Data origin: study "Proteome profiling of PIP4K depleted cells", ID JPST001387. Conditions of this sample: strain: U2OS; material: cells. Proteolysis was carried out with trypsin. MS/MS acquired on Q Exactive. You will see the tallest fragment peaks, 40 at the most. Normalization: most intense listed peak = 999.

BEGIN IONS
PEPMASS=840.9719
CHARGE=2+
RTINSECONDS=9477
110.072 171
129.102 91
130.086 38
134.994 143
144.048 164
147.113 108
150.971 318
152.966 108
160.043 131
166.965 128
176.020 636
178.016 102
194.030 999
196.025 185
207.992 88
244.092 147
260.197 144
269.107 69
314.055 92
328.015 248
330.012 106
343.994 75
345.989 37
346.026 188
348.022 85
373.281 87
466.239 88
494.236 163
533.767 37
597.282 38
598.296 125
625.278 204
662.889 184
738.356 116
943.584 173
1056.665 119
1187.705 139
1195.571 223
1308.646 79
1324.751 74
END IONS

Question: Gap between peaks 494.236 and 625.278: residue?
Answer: The gap equals 131.042 and corresponds to methionine (M), which has a residue mass of 131.040.

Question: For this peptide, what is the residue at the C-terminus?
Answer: Lysine [K].

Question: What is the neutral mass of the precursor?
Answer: 1679.929 Da = 2 × (m/z − 1.00728).

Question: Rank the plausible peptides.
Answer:
* DGALHMIGSLAEILLK, firm, 99%

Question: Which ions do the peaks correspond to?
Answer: 110.07 is H immonium | 129.10 is y1-H2O | 130.09 is y1-NH3 | 147.11 is y1 | 244.09 is b3 | 260.20 is y2 | 373.28 is y3 | 466.24 is a5 | 494.24 is b5 | 533.77 is b11++ | 597.28 is a6 | 598.30 is b12++ | 625.28 is b6 | 662.89 is y12++ | 738.36 is b7 | 943.58 is y9 | 1056.67 is y10 | 1187.71 is y11 | 1195.57 is b12 | 1308.65 is b13 | 1324.75 is y12

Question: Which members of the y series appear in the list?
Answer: y1, y2, y3, y9, y10, y11 and y12.

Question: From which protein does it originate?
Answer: Importin-7 (IPO7, O95373), residues 430 to 445.

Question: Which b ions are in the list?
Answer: b3, b5, b6, b7, b11, b12 and b13.

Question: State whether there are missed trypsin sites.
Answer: Count: 0.